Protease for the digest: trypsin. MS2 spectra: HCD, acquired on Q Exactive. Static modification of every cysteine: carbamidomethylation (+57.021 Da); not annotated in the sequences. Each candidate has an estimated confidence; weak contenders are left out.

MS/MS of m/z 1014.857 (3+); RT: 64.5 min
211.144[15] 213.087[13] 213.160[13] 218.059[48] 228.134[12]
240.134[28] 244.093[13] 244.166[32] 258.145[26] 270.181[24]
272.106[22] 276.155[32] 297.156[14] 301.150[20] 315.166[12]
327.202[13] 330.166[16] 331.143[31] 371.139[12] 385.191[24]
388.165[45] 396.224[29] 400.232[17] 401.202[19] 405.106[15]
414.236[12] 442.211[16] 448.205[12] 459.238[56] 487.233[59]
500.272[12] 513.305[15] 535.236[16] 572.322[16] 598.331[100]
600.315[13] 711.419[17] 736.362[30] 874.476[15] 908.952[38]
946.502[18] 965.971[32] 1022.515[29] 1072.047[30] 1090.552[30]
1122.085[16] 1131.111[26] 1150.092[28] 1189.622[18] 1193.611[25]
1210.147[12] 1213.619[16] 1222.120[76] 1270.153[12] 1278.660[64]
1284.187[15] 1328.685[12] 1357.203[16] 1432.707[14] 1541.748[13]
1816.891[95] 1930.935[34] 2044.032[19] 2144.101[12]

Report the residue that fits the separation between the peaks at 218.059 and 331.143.
Taking the difference yields 113.084, in agreement with leucine or isoleucine (L/I), residue mass 113.084.

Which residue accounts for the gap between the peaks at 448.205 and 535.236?
The interval measures 87.031 and matches serine (S), residue mass 87.032.

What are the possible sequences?
GCLGVIGSGVVLNPSSLEEELRQLSGDEK
Confidence: 0.99

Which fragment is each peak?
[(213.160, "VI internal"), (218.059, "b2"), (228.134, "LN internal"), (258.145, "y2-H2O"), (270.181, "LGV internal"), (276.155, "y2"), (301.150, "GSGV internal"), (315.166, "IGSG internal"), (327.202, "VLN internal"), (330.166, "SLE internal"), (331.143, "b3"), (388.165, "b4"), (448.205, "y4"), (459.238, "a5"), (487.233, "b5"), (535.236, "y5"), (572.322, "a6"), (600.315, "b6"), (908.952, "y16(2+)"), (965.971, "y17(2+)"), (1022.515, "y18(2+)"), (1072.047, "y19(2+)"), (1150.092, "y21(2+)"), (1193.611, "y22(2+)"), (1222.120, "y23(2+)"), (1270.153, "y24-NH3(2+)"), (1278.660, "y24(2+)"), (1816.891, "y16"), (1930.935, "y17"), (2044.032, "y18")]

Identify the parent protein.
Adenylosuccinate synthetase (purA, B5Y8A7, Coprothermobacter proteolyticus), residues 64 to 92.

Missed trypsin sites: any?
Total missed: 1 (after R22).

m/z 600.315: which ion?
m/z 600.315: b6, the first 6 residues (GCLGVI), charge 1+.

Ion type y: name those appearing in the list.
y2, y4, y5, y16, y17, y18, y19, y21, y22, y23 and y24.